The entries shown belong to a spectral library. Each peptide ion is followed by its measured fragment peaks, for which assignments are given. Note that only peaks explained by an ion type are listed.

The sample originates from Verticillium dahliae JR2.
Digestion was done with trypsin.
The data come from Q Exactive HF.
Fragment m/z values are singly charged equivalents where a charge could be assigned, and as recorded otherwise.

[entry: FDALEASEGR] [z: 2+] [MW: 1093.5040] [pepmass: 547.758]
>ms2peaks
    84.04 | 11 = imm(E-18)
    86.10 | 21 = imm(L/I)
    102.06 | 7 = imm(E)
    120.08 | 77 = imm(F)
    157.13 | 12 = int. AL-28
    158.09 | 7 = y(1)-17
    175.12 | 19 = y(1)
    185.13 | 9 = int. AL
    187.07 | 4 = int. DA
    232.14 | 22 = y(2)
    235.11 | 33 = a(2)
    263.10 | 100 = b(2)
    334.14 | 65 = b(3)
    448.21 | 25 = y(4)
    519.25 | 78 = y(5)
    630.28 | 12 = y(6)-18
    648.30 | 99 = y(6)
    761.38 | 50 = y(7)
    832.42 | 55 = y(8)
    947.45 | 14 = y(9)
Conf.: very strong, 99%

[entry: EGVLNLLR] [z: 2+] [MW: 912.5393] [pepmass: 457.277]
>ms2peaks
    72.08 | 48 = imm(V)
    84.05 | 8 = imm(E-18)
    86.10 | 81 = imm(L/I)
    102.06 | 7 = a(1)
    158.09 | 2 = y(1)-17
    159.08 | 2 = a(2)
    169.06 | 16 = b(2)-18
    175.12 | 33 = y(1)
    187.07 | 24 = b(2)
    200.14 | 2 = int. LN-28
    228.13 | 15 = int. LN
    268.13 | 6 = b(3)-18
    271.18 | 7 = y(2)-17
    286.14 | 7 = b(3)
    288.20 | 22 = y(2)
    341.22 | 6 = int. LNL
    381.21 | 2 = b(4)-18
    401.29 | 41 = y(3)
    498.30 | 19 = y(4)-17
    515.33 | 100 = y(4)
    611.39 | 5 = y(5)-17
    628.42 | 77 = y(5)
    727.48 | 6 = y(6)
    784.50 | 6 = y(7)
Conf.: very strong, 99%

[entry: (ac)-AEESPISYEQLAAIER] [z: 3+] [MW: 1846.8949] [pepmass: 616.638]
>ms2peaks
    136.08 | 21 = imm(Y)
    157.10 | 8 = int. SP-28
    175.12 | 25 = y(1)
    183.15 | 35 = int. PI-28
    185.09 | 4 = int. SP
    201.12 | 4 = int. IS
    211.14 | 13 = int. PI
    241.08 | 20 = int. EE-18
    243.10 | 25 = b(2)
    259.09 | 23 = int. EE
    280.16 | 16 = y(5)^2
    293.11 | 4 = int. YE
    298.18 | 16 = int. SPI
    304.16 | 4 = y(2)
    328.11 | 5 = int. EES-18
    346.12 | 5 = int. EES
    372.14 | 21 = b(3)
    400.23 | 9 = y(3)-17
    417.25 | 16 = y(3)
    441.16 | 4 = b(4)-18
    459.17 | 11 = b(4)
    488.28 | 51 = y(4)
    559.32 | 100 = y(5)
    590.28 | 4 = int. PISYE
    672.40 | 43 = y(6)
    718.34 | 5 = int. PISYEQ
    783.43 | 10 = y(7)-17
    800.46 | 43 = y(7)
    929.51 | 20 = y(8)
    1092.56 | 18 = y(9)
    1179.60 | 80 = y(10)
    1292.67 | 9 = y(11)
Conf.: very strong, 99%

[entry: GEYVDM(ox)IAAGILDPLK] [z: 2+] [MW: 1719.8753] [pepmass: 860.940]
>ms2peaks
    129.10 | 9 = y(1)-18
    136.08 | 100 = imm(Y)
    147.11 | 18 = y(1)
    187.07 | 9 = b(2)
    263.07 | 13 = int. DM(ox)
    350.13 | 43 = b(3)
    357.25 | 87 = y(3)
    472.27 | 10 = y(4)
    755.46 | 18 = y(7)
    826.51 | 17 = y(8)
    897.54 | 51 = y(9)
    1208.69 | 18 = y(12)-64
    1272.68 | 27 = y(12)
Conf.: strong, 90%